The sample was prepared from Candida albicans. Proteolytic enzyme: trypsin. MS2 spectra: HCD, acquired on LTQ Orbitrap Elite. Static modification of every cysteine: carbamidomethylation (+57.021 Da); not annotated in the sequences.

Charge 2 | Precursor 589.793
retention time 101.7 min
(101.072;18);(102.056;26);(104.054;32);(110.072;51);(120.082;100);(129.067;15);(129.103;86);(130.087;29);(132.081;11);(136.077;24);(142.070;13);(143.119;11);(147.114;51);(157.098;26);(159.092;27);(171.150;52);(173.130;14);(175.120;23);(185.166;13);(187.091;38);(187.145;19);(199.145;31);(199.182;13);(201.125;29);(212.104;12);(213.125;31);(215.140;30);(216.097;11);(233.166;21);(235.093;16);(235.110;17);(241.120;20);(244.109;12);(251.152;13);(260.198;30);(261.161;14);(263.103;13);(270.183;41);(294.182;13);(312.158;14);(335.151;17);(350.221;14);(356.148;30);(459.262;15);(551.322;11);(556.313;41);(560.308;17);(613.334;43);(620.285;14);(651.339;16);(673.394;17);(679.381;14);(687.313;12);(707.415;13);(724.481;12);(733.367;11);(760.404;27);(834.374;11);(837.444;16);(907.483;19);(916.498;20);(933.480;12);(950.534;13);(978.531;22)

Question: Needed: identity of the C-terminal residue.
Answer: K (lysine).

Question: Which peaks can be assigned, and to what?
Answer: {"y_1": 147.11, "y_2": 260.20, "y_5": 560.31, "y_6": 673.39, "y_8": 916.50, "y_1-H2O": 129.10, "y_1-NH3": 130.09, "a_2": 235.09, "immonium M": 104.05, "immonium W": 159.09}

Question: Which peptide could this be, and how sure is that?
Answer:
- MMGWIANDLK (prob. 0.99)

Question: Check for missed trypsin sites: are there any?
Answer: No missed sites.

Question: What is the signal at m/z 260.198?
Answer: Peak m/z 260.198 -> y_2: the last 2 residues (LK), charge 1+.

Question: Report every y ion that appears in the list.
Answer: y1, y2, y5, y6 and y8.

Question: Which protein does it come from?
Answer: 17-beta-hydroxysteroid dehydrogenase-like protein (CAALFM_C114060WA, A0A1D8PFV8), residues 201 to 210.